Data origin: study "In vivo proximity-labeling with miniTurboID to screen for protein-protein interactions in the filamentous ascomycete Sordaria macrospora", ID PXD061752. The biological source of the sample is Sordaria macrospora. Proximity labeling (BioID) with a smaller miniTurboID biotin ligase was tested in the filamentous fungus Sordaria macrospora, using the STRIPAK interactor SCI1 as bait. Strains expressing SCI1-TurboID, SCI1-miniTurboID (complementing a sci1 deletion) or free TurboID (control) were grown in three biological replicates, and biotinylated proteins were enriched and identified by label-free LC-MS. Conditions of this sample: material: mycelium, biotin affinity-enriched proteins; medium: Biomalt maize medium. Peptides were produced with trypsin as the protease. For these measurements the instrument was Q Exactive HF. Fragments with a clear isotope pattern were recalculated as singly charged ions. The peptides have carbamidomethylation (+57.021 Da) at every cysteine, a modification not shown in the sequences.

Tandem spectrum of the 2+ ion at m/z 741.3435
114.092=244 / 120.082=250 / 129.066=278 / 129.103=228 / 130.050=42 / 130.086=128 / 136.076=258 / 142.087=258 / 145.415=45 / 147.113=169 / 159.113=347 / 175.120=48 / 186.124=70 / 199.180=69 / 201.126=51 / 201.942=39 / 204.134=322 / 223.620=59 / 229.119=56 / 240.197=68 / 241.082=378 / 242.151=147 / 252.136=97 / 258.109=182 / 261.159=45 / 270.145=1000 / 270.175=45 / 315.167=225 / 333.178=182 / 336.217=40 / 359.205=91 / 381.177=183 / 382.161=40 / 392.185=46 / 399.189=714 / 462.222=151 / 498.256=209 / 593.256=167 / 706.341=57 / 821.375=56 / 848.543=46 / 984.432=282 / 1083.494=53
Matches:
1. [Formyl]-LQEVYDLMEEGK (probable, 90%)
Theoretical neutral mass: 1480.6756 Da
Matched intensity: 75%
Source protein: alcohol dehydrogenase (SMACR_02442, A0A8S8ZTK0)
Neutral mass: 1480.672 Da
Marked peaks: 147.113 y1 | 204.134 y2 | 333.178 y3 | 462.222 y4 | 593.256 y5 | 706.341 y6 | 821.375 y7 | 984.432 y8 | 1083.494 y9 | 142.087 b1 | 270.145 b2 | 399.189 b3 | 498.256 b4 | 129.103 y1-18 | 130.086 y1-17 | 186.124 y2-18 | 315.167 y3-18 | 252.136 b2-18 | 381.177 b3-18 | 382.161 b3-17 | 114.092 a1 | 242.151 a2 | 201.126 EV-28 internal | 229.119 EV internal | 258.109 QE internal | 392.185 EVY internal | 136.076 Imm-Y